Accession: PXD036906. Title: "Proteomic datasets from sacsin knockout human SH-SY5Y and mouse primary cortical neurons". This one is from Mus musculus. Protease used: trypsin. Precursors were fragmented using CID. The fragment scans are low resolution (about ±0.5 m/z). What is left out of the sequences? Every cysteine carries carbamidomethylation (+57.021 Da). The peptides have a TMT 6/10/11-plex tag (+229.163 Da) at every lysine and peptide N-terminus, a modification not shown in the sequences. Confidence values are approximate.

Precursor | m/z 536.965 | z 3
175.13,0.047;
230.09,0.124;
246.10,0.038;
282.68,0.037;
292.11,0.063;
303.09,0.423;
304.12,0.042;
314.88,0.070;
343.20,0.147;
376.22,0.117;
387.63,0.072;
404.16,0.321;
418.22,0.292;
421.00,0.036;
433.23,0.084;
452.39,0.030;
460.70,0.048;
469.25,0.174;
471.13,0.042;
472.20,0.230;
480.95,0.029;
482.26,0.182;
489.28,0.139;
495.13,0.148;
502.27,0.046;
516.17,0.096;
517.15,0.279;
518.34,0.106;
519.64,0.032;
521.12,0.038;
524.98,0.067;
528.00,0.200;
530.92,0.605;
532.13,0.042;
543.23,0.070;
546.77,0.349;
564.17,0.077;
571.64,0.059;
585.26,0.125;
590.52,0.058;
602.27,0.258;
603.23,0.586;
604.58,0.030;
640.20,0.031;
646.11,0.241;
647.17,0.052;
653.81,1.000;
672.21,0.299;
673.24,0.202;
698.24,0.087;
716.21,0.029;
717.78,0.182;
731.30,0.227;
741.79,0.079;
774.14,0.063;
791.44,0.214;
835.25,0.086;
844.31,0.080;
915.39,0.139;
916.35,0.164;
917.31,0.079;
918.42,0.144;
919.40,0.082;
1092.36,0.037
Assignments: y1 +R (175.13) | y2 +A (246.10) | y3 +G (303.09) | y4 +T (404.16) | y5 +L (517.15) | y6 +E (646.11) | y7 +Q (774.14) | y7++ (387.63) | y8++ +Y (469.25) | b3 +TLV (543.23) | b4 +E (672.21) | b5 +Y (835.25) | b5++ (418.22) | b6++ +Q (482.26) | b7 +E (1092.36) | b7++ (546.77) | b8++ +L (603.23) | b9++ +T (653.81) | b11++ +GA (717.78) | parent-H2O+++ (530.92) | y5 isotope (518.34) | y6 isotope (647.17)
Ranked matches:
1. TLVEYQELTGAR, probability 99%
Modifications: only the fixed ones; Molecular formula: C68[13C]4H118N17[15N]O23